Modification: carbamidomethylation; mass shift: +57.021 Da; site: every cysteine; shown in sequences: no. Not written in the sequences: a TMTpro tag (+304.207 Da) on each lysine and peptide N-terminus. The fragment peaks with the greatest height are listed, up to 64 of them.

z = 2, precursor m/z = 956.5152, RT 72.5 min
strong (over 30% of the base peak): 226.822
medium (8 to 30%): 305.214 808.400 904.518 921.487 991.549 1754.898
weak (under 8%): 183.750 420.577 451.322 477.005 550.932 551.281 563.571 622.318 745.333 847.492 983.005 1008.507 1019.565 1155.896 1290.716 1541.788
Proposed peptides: {"MDAWLSGPNANK": "99%"}
Modified residues: only the fixed ones | Theoretical neutral mass: 1911.0170 Da | Error: -0.6 ppm | Intensity explained: 35% | Neutral mass: 1911.016 Da | Residues whose order the peaks leave open: M1-D2, P8-N11
Marked peaks: {"904.518": "y6", "991.549": "y7", "808.400": "b4", "921.487": "b5", "305.214": "tag ion", "847.492": "y5", "551.281": "b2", "622.318": "b3", "1008.507": "b6", "451.322": "y1", "1290.716": "y9"}

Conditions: Proteins were subjected to digestion with trypsin. Run on Orbitrap Fusion Lumos.